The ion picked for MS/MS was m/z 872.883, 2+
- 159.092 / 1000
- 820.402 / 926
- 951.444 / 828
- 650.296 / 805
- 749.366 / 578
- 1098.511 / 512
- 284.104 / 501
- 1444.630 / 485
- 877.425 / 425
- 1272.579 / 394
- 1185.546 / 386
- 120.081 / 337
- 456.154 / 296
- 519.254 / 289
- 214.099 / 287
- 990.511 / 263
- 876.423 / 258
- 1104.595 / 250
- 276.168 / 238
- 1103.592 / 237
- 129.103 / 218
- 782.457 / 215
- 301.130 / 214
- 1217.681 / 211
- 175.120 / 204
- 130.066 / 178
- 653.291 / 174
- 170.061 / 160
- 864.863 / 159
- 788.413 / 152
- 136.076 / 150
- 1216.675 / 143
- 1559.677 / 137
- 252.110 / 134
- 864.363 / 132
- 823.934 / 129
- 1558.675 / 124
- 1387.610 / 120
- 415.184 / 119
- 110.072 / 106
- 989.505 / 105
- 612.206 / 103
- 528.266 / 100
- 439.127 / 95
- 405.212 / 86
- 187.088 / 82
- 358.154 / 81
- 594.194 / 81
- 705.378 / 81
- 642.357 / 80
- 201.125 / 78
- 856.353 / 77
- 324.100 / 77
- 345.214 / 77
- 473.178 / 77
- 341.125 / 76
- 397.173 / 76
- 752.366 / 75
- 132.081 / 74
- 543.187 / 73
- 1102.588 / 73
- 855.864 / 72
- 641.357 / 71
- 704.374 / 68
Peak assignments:
159.092  imm(W)
820.402  y7
951.444  y8
650.296  y5
749.366  y6
1098.511  y9
284.104  b2-17
1444.630  y13
1272.579  y11
1185.546  y10
120.081  imm(F)
456.154  b4-17
519.254  y4
276.168  y2
301.130  b2
175.120  y1
864.863  precursor-17^2+i
1559.677  y14+i
864.363  precursor-17^2
1558.675  y14
1387.610  y12
405.212  y3
358.154  b3
473.178  b4
341.125  b3-17
543.187  b5-17
Ranked matches:
#1 WNGDSSFMAVMNETR - 99%
Modifications: none | Formula: C73H109N21O25S2 | Intensity explained: 63% | Cleavages seen: 14 of 14 | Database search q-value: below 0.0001 | Protein: HIT family protein (DVU_1652, Q72BI4) | Protein positions: 134-148 | Observed mass: 1743.751 Da
Probably co-isolated: EVADIILLGDANTVGSR (2+, m/z 871.98): b4 415.184, b5 528.266, b6 641.357, y7 704.374, y9 876.423, y10 989.505, y11 1102.588

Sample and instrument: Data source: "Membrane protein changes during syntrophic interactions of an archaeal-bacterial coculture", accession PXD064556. The study covers Nitratidesulfovibrio vulgaris str. Hildenborough and Methanococcus maripaludis S2. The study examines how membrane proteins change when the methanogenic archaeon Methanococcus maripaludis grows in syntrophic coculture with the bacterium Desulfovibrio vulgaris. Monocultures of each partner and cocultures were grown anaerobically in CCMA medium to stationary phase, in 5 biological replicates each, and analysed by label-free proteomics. Recorded for this sample: material: whole cells; medium: CCMA medium, anaerobic, 37 °C; time: stationary phase. Cleaved with trypsin. Mass spectrometer: Orbitrap Exploris 480. Fragmentation method: HCD.